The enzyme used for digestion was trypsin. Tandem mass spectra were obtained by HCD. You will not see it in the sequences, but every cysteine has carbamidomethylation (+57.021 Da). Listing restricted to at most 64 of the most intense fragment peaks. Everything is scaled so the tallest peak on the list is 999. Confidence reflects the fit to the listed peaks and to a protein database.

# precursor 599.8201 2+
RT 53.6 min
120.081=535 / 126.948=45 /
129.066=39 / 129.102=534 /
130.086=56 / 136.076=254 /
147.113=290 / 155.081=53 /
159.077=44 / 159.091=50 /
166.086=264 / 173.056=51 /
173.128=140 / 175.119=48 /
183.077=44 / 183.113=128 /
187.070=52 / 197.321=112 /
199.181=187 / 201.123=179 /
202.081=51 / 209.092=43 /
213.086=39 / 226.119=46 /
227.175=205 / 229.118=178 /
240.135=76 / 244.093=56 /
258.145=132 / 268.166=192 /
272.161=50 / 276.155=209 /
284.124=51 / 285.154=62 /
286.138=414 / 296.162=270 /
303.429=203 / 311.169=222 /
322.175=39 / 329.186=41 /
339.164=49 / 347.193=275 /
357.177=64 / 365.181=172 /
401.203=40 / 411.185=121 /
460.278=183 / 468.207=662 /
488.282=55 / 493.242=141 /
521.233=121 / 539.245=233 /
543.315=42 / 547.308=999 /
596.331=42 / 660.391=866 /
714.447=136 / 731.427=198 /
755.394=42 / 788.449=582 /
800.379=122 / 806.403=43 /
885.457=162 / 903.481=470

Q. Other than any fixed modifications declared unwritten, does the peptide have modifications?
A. Yes, it bears cyclisation to pyroglutamate on the N-terminus.

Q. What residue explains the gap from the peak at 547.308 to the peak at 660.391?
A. The residue mass of leucine or isoleucine (L/I) is 113.084, which matches the gap of 113.083.

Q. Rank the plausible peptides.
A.
  (pyro)-QALDGAISLAEK | high

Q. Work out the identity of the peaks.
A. 129.066 int GA; 129.102 y1-H2O; 130.086 y1-NH3; 147.113 y1; 155.081 a2; 173.056 int DG; 173.128 int IS-CO; 183.077 b2; 183.113 int IS-H2O; 201.123 int IS; 229.118 int LD; 244.093 int DGA; 258.145 y2-H2O; 268.166 a3; 272.161 int AIS; 276.155 y2; 286.138 int LDG; 296.162 b3; 329.186 y3-H2O; 347.193 y3; 357.177 int ALDG; 401.203 int SLAE; 411.185 b4; 460.278 y4; 468.207 b5; 521.233 b6-H2O; 539.245 b6; 547.308 y5; 660.391 y6; 731.427 y7; 788.449 y8; 885.457 y9-H2O; 903.481 y9

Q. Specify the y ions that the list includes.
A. y1, y2, y3, y4, y5, y6, y7, y8 and y9.

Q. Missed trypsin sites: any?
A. Zero missed sites.